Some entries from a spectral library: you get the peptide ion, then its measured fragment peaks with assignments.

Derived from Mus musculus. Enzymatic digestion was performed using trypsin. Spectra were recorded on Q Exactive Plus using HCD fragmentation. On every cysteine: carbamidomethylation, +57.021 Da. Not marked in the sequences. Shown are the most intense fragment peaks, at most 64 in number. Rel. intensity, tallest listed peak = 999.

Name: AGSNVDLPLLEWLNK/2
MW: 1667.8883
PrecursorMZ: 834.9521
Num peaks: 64
120.081 83
129.066 70 b2
129.102 86 y1-H2O
136.075 60
147.113 54 y1
159.091 42 Imm-W
175.119 74
183.113 46
183.149 42 int(LP-CO)
186.123 109 int(NV-CO)
202.082 141 int(SN)
211.144 80 int(LP)
214.118 84 int(NV)
216.098 51 b3
226.119 51
228.134 48 int(LN)
244.129 44 y2-NH3
259.105 53 int(GSN)
261.155 185 y2
285.119 82
312.129 119 b4-H2O
313.116 93 b4-NH3
324.228 77 int(LPL)
329.145 77 int(NVD)
330.140 157 b4
358.171 66 int(GSNV)
366.177 73
374.240 120 y3
383.203 40
384.187 246
394.171 45
401.214 141 a5
411.195 50 b5-H2O
412.181 140 b5-NH3
416.176 48 int(SNVD)
429.209 260 b5
453.270 190 int(PLLE)
497.274 41
499.300 55
509.197 65
526.218 50
527.210 92 b6-NH3
542.300 42 int(LLEW)
544.235 96 b6
560.318 357 y4
611.359 67
612.291 57
639.352 152 int(PLLEW)
640.295 45 b7-NH3
657.320 100 b7
681.383 69
689.362 195 y5
724.441 55
752.434 172 int(PLLEWL)
802.446 128 y6
866.476 55
867.462 128 b9
915.530 46 y7
980.546 50 b10
995.563 60 y8-NH3
1012.581 999 y8
1125.666 189 y9
1240.692 406 y10
1339.767 71 y11
Assignment confidence: 99%

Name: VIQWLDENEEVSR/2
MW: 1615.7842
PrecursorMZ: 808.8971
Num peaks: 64
120.081 763
129.102 296
130.086 112
133.060 138
136.075 287
138.055 150
147.113 276
159.091 76 Imm-W
171.113 155
175.119 381 y1
185.128 71
185.164 555 a2
187.071 77
187.144 73
197.128 134
199.071 75
199.180 67
201.123 353 int(LD-CO)
203.103 111
207.112 180
213.159 338 b2
215.139 139
227.102 76
229.118 194 int(LD)
230.076 67
235.107 160
242.149 242 int(IQ)
244.092 124 int(EN)
244.165 479
262.151 145 y2
284.196 323
287.149 135
341.217 409 b3
355.233 124
361.220 126 y3
428.226 132 int(IQW)
490.261 67 y4
527.293 116 b4
619.300 74 y5
627.258 374
691.331 270
693.817 368 y11-H2O^2+
719.363 126
733.343 301 y6
734.357 74
790.383 165
791.376 144
814.401 228
844.377 173 y7-H2O
862.387 497 y7
878.397 366
903.464 106
954.577 369
977.413 999 y8
1034.491 140
1061.531 71
1090.501 848 y9
1147.572 126
1148.580 236
1235.582 178
1276.579 873 y10
1387.619 180 y11-NH3
1404.637 259 y11
1405.603 100
Assignment confidence: 99%